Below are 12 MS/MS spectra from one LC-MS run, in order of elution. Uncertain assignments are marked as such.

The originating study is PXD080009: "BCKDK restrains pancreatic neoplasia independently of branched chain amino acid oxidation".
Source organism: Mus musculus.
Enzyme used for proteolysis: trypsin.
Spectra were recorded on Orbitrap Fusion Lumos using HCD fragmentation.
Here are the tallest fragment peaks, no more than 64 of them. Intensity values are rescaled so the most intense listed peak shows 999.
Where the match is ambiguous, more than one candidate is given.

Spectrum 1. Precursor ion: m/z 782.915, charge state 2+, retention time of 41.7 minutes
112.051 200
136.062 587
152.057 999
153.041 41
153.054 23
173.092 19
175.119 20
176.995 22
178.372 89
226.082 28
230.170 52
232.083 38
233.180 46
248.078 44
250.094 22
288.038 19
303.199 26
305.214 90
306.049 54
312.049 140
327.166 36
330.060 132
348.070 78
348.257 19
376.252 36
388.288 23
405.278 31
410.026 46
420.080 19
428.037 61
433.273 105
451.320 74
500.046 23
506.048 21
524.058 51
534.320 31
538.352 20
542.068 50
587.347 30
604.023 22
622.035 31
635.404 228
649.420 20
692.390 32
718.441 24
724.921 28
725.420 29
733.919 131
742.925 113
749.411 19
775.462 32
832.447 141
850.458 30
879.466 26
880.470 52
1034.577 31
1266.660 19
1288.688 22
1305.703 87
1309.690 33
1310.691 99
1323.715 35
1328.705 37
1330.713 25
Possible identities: {"(tmtpro)-QTGTGT(ph)PSK(tmtpro)": "very strong"}
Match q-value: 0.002 | Observed mass: 1563.815 Da
Ion assignments:
* 305.214 = intact tag
* 405.278 = a1
* 433.273 = b1
* 451.320 = y1
* 534.320 = b2
* 538.352 = y2
* 635.404 = y3
* 692.390 = b4
* 718.441 = y4-H3PO4
* 733.919 = precursor-H3PO4++
* 749.411 = b5
* 775.462 = y5-H3PO4
* 832.447 = b6-H3PO4
* 1034.577 = y8-H3PO4

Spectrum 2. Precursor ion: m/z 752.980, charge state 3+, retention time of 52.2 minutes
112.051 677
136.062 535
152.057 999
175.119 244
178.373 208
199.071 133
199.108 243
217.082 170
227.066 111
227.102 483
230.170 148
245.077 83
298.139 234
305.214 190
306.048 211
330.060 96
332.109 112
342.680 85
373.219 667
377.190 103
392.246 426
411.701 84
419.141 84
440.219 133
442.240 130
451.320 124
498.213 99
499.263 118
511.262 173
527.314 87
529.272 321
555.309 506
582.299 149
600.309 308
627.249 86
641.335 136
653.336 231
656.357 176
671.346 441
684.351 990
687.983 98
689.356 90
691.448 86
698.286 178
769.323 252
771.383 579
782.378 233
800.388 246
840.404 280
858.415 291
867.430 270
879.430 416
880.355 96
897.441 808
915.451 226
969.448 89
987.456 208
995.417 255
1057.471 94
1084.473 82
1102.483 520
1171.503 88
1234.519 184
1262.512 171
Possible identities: {"(tmtpro)-SYESSEDC(cam)PEAASS(ph)PTR": "very strong"}
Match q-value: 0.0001 | Observed mass: 2255.918 Da
Ion assignments:
* 175.119 = y1
* 199.071 = internal-ES-H2O
* 199.108 = internal-PT
* 217.082 = internal-ES
* 227.066 = internal-ED-H2O
* 227.102 = internal-PE
* 245.077 = internal-ED
* 298.139 = internal-PEA
* 305.214 = intact tag
* 332.109 = internal-SED
* 373.219 = y3
* 392.246 = b1
* 419.141 = internal-SSED
* 442.240 = y4-H3PO4
* 498.213 = y9++
* 527.314 = a2
* 529.272 = y5-H3PO4
* 555.309 = b2
* 600.309 = y6-H3PO4
* 627.249 = y5
* 656.357 = a3
* 671.346 = y7-H3PO4
* 684.351 = b3
* 698.286 = y6
* 769.323 = y7
* 771.383 = b4
* 800.388 = y8-H3PO4
* 840.404 = b5-H2O
* 858.415 = b5
* 880.355 = y8-H2O
* 897.441 = y9-H3PO4
* 969.448 = b6-H2O
* 987.456 = b6
* 995.417 = y9
* 1057.471 = y10-H3PO4
* 1084.473 = b7-H2O
* 1102.483 = b7
* 1234.519 = a8
* 1262.512 = b8

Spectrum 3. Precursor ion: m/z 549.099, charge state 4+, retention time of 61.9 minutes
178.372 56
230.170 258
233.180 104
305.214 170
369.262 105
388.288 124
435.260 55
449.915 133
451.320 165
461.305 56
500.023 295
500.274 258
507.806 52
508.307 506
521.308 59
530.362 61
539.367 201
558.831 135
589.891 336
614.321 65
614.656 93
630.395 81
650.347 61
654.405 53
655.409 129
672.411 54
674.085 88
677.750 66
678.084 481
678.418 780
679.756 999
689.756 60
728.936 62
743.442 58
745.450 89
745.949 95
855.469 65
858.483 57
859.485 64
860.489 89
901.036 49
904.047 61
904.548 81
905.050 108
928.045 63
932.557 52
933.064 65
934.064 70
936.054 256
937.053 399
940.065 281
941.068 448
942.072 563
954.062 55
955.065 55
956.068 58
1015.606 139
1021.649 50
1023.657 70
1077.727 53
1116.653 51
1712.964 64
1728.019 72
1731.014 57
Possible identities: {"(tmtpro)-K(tmtpro)YDTPK(tmtpro)PK(tmtpro)": "very strong"}
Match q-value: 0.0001 | Observed mass: 2192.367 Da
Ion assignments:
* 305.214 = intact tag
* 369.262 = b1++
* 451.320 = y1
* 508.307 = b3++
* 530.362 = y2-H2O
* 539.367 = y4++
* 558.831 = b4++
* 589.891 = y5++
* 728.936 = y7++
* 1015.606 = b3
* 1077.727 = y4
* 1116.653 = b4

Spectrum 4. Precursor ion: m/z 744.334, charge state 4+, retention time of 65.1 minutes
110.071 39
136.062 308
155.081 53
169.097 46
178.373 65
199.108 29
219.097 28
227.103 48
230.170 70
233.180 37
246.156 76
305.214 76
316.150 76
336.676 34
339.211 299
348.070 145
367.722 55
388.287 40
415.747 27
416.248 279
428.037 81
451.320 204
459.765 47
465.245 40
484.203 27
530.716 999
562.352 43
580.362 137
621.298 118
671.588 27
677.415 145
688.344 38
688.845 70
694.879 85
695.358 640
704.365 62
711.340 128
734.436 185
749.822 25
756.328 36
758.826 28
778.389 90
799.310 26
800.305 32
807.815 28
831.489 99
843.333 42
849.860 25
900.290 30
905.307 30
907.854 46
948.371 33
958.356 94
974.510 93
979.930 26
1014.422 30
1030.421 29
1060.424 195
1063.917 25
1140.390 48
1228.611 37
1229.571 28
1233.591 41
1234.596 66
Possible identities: {"(tmtpro)-C(cam)SS(ph)PVDMDHSNAEGGQSPGPEK(tmtpro)": "strong", "(tmtpro)-C(cam)S(ph)SPVDMDHSNAEGGQSPGPEK(tmtpro)": "very weak"}
These differ only in where the modification sits.
Observed mass: 2973.307 Da
Ion assignments (best match):
* 110.071 = immonium H
* 305.214 = intact tag
* 339.211 = y3++
* 367.722 = y4++
* 416.248 = y5++
* 451.320 = y1
* 459.765 = y6++
* 465.245 = b1
* 562.352 = y2-H2O
* 580.362 = y2
* 621.298 = b3-H3PO4
* 677.415 = y3
* 734.436 = y4
* 758.826 = b11-H3PO4++
* 799.310 = b11-NH3++
* 807.815 = b11++
* 831.489 = y5
* 843.333 = b12++
* 907.854 = b13++
* 1030.421 = b6
* 1063.917 = b17-NH3++

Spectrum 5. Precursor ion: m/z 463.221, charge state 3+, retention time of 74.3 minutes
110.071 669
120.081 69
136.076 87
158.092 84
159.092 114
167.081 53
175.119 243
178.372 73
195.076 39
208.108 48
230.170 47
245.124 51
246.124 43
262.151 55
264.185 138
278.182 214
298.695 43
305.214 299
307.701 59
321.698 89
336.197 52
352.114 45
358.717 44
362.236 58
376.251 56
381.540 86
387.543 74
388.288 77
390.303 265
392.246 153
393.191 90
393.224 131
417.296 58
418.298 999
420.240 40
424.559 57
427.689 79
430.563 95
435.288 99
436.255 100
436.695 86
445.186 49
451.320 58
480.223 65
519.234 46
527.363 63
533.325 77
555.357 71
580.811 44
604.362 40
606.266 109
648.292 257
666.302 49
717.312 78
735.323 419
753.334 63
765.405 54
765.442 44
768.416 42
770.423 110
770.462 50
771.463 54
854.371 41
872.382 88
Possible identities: {"(tmtpro)-LHS(ph)WSMSR": "weak", "(tmtpro)-LHSWS(ph)MSR": "weak"}
These differ only in where the modification sits.
Observed mass: 1386.641 Da
Ion assignments (best match):
* 110.071 = immonium H
* 158.092 = y1-NH3
* 159.092 = immonium W
* 175.119 = y1
* 245.124 = y2-NH3
* 262.151 = y2
* 278.182 = b2++
* 305.214 = intact tag
* 390.303 = a1
* 393.191 = y3
* 418.298 = b1
* 430.563 = precursor-H3PO4+++
* 436.695 = y7-H3PO4++
* 480.223 = y4
* 527.363 = a2
* 555.357 = b2
* 648.292 = y5-H2O
* 666.302 = y5
* 735.323 = y6-H3PO4
* 872.382 = y7-H3PO4

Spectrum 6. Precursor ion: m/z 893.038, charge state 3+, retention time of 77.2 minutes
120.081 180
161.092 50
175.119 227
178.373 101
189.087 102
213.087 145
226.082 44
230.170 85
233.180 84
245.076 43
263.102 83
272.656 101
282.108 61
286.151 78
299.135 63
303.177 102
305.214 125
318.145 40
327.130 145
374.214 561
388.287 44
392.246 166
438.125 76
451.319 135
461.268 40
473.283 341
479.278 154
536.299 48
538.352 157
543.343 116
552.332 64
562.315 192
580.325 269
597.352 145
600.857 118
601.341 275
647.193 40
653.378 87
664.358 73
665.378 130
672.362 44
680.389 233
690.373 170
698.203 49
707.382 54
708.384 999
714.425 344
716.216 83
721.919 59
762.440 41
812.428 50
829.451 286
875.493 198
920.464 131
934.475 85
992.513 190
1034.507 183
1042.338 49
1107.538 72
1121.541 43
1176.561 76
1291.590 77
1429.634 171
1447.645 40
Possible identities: {"(tmtpro)-SSTQPDNSS(ph)DS(ph)DYDLQVAQR": "strong", "(tmtpro)-SSTQPDNS(ph)SDS(ph)DYDLQVAQR": "very weak"}
These differ only in where the modification sits.
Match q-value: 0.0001 | Observed mass: 2676.092 Da
Ion assignments (best match):
* 161.092 = internal-ST-CO
* 175.119 = y1
* 189.087 = internal-ST
* 213.087 = internal-PD
* 286.151 = y2-NH3
* 303.177 = y2
* 305.214 = intact tag
* 327.130 = internal-PDN
* 374.214 = y3
* 392.246 = b1
* 461.268 = b2-H2O
* 473.283 = y4
* 479.278 = b2
* 552.332 = a3
* 562.315 = b3-H2O
* 580.325 = b3
* 601.341 = y5
* 680.389 = a4
* 690.373 = b4-H2O
* 708.384 = b4
* 714.425 = y6
* 812.428 = y7-NH3
* 829.451 = y7
* 920.464 = b6
* 992.513 = y8
* 1034.507 = b7
* 1107.538 = y9
* 1121.541 = b8
* 1176.561 = y10-H3PO4
* 1291.590 = y11-H3PO4

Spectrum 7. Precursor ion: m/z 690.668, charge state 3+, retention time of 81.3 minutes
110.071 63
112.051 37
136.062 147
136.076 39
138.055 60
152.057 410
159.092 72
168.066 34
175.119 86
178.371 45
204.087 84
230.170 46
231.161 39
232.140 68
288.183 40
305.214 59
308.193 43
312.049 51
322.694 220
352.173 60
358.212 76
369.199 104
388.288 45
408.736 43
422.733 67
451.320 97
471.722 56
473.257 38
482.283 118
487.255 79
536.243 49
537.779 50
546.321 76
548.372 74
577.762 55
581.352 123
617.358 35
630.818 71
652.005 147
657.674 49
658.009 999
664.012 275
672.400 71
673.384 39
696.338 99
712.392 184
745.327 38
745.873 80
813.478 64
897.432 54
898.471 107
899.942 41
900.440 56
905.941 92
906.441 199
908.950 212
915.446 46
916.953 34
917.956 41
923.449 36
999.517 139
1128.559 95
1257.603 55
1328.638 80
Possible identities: {"(tmtpro)-RNS(ph)AEETWMVIHGR": "very strong"}
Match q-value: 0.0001 | Observed mass: 2068.982 Da
Ion assignments:
* 110.071 = immonium H
* 159.092 = immonium W
* 175.119 = y1
* 231.161 = b1++
* 232.140 = y2
* 288.183 = b2++
* 305.214 = intact tag
* 322.694 = b3-H3PO4++
* 352.173 = y3-NH3
* 358.212 = b4-H3PO4++
* 369.199 = y3
* 422.733 = b5-H3PO4++
* 471.722 = b5++
* 482.283 = y4
* 487.255 = b6-H3PO4++
* 536.243 = b6++
* 537.779 = b7-H3PO4++
* 577.762 = b7-H2O++
* 581.352 = y5
* 630.818 = b8-H3PO4++
* 658.009 = precursor-H3PO4+++
* 696.338 = b9-H3PO4++
* 712.392 = y6
* 745.327 = b9++
* 745.873 = b10-H3PO4++
* 898.471 = y7
* 999.517 = y8
* 1128.559 = y9
* 1257.603 = y10
* 1328.638 = y11

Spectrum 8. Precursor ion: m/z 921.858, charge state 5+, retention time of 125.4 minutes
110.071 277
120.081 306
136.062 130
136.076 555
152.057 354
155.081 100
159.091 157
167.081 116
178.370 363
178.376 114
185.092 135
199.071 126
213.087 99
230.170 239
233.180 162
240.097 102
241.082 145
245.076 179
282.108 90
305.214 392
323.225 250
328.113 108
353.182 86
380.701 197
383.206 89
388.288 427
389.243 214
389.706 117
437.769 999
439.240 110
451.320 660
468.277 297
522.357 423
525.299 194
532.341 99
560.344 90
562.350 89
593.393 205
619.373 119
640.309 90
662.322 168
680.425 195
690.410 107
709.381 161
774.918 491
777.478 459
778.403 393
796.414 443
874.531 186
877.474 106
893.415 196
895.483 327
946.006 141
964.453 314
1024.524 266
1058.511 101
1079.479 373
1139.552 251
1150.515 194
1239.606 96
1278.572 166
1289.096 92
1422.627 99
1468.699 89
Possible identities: {"(tmtpro)-TSSNAS(ph)TISGRLSPIMTEQDDLGDGDVHSLVYPPSAAK(tmtpro)": "very weak", "(tmtpro)-TS(ph)SNASTISGRLSPIMTEQDDLGDGDVHSLVYPPSAAK(tmtpro)": "very weak", "(tmtpro)-T(ph)SSNASTISGRLSPIMTEQDDLGDGDVHSLVYPPSAAK(tmtpro)": "very weak", "(tmtpro)-TSS(ph)NASTISGRLSPIMTEQDDLGDGDVHSLVYPPSAAK(tmtpro)": "very weak"}
These differ only in where the modification sits.
Observed mass: 4604.254 Da
Ion assignments (best match):
* 110.071 = immonium H
* 136.076 = immonium Y
* 305.214 = intact tag
* 353.182 = internal-PPSA
* 389.243 = y5++
* 437.769 = y6++
* 451.320 = y1
* 522.357 = y2
* 593.393 = y3
* 680.425 = y4
* 774.918 = b13-H3PO4++
* 777.478 = y5
* 874.531 = y6
* 1239.606 = b21-H3PO4++

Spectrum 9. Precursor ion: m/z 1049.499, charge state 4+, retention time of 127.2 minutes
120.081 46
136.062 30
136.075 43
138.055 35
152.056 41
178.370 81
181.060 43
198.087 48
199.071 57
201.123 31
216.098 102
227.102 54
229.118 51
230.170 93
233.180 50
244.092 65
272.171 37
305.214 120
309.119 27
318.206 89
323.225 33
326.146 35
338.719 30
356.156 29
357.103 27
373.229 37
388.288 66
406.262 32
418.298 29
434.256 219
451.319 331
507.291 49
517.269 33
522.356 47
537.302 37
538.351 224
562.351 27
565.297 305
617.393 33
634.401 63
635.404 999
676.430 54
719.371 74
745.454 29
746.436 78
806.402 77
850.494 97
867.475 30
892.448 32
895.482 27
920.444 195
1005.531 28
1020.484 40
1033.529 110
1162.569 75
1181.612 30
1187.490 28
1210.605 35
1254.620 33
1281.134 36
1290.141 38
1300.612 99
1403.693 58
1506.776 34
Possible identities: {"(tmtpro)-EMPGSNIESS(ph)PEVEERPAVLS(ph)ALDQSQSQPSK(tmtpro)": "very weak", "(tmtpro)-EMPGSNIES(ph)S(ph)PEVEERPAVLSALDQSQSQPSK(tmtpro)": "very weak", "(tmtpro)-EMPGSNIESS(ph)PEVEERPAVLSALDQS(ph)QSQPSK(tmtpro)": "very weak", "(tmtpro)-EMPGSNIES(ph)SPEVEERPAVLS(ph)ALDQSQSQPSK(tmtpro)": "very weak"}
These differ only in where the modification sits.
Observed mass: 4193.967 Da
Ion assignments (best match):
* 198.087 = internal-QS-H2O
* 201.123 = internal-EV-CO
* 216.098 = internal-QS
* 227.102 = internal-PE
* 229.118 = internal-EV
* 244.092 = internal-DQ
* 305.214 = intact tag
* 318.206 = y3++
* 356.156 = internal-PGSN
* 373.229 = y4-H2O++
* 406.262 = a1
* 434.256 = b1
* 451.319 = y1
* 537.302 = a2
* 538.351 = y2
* 565.297 = b2
* 617.393 = y3-H2O
* 635.404 = y3
* 719.371 = b4
* 745.454 = y4-H2O
* 746.436 = y4-NH3
* 806.402 = b5
* 850.494 = y5
* 892.448 = a6
* 920.444 = b6
* 1005.531 = a7
* 1033.529 = b7
* 1162.569 = b8

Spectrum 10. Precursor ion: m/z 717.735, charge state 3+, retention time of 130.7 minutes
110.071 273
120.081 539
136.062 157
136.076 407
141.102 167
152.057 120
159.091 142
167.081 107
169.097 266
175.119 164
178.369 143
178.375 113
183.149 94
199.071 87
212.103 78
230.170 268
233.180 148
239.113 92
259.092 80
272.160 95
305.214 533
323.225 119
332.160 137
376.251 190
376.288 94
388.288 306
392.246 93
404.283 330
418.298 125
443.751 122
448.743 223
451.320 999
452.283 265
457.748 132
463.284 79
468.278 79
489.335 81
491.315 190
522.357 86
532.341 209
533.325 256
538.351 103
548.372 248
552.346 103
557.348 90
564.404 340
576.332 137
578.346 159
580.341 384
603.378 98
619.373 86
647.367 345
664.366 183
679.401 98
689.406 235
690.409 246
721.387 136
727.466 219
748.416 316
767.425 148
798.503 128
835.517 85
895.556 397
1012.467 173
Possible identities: {"(tmtpro)-SVSTS(ph)PSILPAYLK(tmtpro)": "strong"}
Observed mass: 2150.183 Da
Ion assignments:
* 136.076 = immonium Y
* 305.214 = intact tag
* 332.160 = internal-PAY
* 392.246 = b1
* 451.320 = y1
* 491.315 = b2
* 564.404 = y2
* 578.346 = b3
* 679.401 = b4
* 727.466 = y3
* 748.416 = b5-H3PO4
* 798.503 = y4
* 895.556 = y5
* 1012.467 = b7-H2O

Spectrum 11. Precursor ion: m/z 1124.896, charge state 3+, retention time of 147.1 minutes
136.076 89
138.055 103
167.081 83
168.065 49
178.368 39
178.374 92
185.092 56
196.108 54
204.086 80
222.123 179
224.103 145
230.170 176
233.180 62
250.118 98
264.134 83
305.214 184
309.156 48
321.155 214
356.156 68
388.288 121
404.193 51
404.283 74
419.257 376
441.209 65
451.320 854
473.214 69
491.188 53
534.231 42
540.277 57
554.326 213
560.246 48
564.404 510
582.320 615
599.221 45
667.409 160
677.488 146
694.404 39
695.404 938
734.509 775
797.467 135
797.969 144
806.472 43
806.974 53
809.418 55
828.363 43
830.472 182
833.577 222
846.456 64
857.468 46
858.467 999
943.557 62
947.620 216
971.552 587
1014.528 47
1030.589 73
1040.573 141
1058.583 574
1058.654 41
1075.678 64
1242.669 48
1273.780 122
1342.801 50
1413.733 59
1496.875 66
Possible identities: {"(tmtpro)-NYLYLSPSGNTS(ph)PPGS(ph)PTQNVGLLK(tmtpro)": "strong"}
Observed mass: 3371.666 Da
Ion assignments:
* 136.076 = immonium Y
* 167.081 = internal-SP-H2O
* 185.092 = internal-SP
* 305.214 = intact tag
* 356.156 = internal-PSGN
* 419.257 = b1
* 441.209 = internal-PTQN
* 451.320 = y1
* 540.277 = internal-PTQNV
* 554.326 = a2
* 564.404 = y2
* 582.320 = b2
* 667.409 = a3
* 677.488 = y3
* 695.404 = b3
* 734.509 = y4
* 797.467 = y13-H3PO4++
* 797.969 = y13-H3PO4++ isotope
* 830.472 = a4
* 833.577 = y5
* 846.456 = y13++
* 858.467 = b4
* 943.557 = a5
* 947.620 = y6
* 971.552 = b5
* 1030.589 = a6
* 1040.573 = b6-H2O
* 1058.583 = b6
* 1058.654 = y7-NH3
* 1075.678 = y7
* 1242.669 = b8
* 1273.780 = y9
* 1342.801 = y10-H3PO4
* 1413.733 = b10
* 1496.875 = y12-H3PO4

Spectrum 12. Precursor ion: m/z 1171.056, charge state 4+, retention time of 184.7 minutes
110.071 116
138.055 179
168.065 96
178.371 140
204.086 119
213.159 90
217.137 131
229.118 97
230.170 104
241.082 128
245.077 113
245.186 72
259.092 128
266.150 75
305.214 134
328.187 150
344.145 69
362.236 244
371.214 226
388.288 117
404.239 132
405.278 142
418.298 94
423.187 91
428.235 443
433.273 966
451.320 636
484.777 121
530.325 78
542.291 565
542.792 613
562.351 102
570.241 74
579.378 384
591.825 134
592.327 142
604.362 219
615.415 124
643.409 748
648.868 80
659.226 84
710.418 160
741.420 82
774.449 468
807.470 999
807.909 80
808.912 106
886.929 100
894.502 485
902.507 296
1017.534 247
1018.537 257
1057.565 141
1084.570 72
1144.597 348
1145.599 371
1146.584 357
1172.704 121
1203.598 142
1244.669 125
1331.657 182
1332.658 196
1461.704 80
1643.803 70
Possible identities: {"(tmtpro)-GAPLMQDEGQES(ph)LEEELDVLVLDDEGNQVSYSPMQK(tmtpro)": "strong"}
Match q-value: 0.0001 | Observed mass: 4680.195 Da
Ion assignments:
* 213.159 = internal-VL
* 229.118 = internal-LD
* 241.082 = internal-EE-H2O
* 245.077 = internal-DE
* 259.092 = internal-EE
* 305.214 = intact tag
* 328.187 = internal-LDV
* 344.145 = internal-LDD
* 362.236 = b1
* 404.239 = y4++
* 405.278 = a2
* 433.273 = b2
* 451.320 = y1
* 530.325 = b3
* 562.351 = y2-NH3
* 579.378 = y2
* 615.415 = a4
* 643.409 = b4
* 710.418 = y3
* 774.449 = b5
* 807.470 = y4
* 894.502 = y5
* 902.507 = b6
* 1017.534 = b7
* 1018.537 = b7 isotope
* 1057.565 = y6
* 1144.597 = y7
* 1145.599 = y7 isotope
* 1146.584 = b8
* 1203.598 = b9
* 1331.657 = b10
* 1332.658 = b10 isotope